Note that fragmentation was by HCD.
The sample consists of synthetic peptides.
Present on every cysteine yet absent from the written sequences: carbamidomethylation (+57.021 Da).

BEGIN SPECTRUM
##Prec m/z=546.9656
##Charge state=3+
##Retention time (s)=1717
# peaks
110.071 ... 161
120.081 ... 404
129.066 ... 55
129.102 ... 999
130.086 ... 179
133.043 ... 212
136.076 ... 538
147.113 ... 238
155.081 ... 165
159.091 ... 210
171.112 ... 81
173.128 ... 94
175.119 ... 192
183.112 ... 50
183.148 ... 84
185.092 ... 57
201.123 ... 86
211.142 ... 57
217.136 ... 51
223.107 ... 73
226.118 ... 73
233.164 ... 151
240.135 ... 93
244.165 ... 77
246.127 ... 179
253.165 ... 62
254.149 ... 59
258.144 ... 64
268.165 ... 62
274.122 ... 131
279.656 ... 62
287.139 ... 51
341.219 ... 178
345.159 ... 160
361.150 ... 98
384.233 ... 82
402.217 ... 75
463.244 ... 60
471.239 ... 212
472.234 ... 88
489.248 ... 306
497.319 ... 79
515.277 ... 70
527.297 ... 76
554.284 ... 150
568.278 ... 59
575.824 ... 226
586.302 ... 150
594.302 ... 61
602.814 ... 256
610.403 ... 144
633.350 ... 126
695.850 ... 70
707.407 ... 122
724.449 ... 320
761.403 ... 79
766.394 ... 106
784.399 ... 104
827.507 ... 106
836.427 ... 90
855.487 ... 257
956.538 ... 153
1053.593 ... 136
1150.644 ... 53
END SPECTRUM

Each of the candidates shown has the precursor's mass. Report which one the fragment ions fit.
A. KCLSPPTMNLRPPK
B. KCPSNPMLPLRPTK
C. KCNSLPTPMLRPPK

Candidate A.

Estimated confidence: very high
What each peak is: 129.102: y1-H2O, 724.449: y6, 489.248: b4, 855.487: y7, 147.113: y1, 575.824: y10 2+, 471.239: b4-H2O, 133.043: Imm-C(cam), 130.086: y1-NH3, 341.219: y3, 956.538: y8, 586.302: b5, 610.403: y5, 1053.593: y9, 766.394: b7-H2O, 784.399: b7, 384.233: int NLR, 171.112: y3 2+, 497.319: y4, 244.165: y2, 527.297: y9 2+, 402.217: b3, 515.277: int MNLR, 1150.644: y10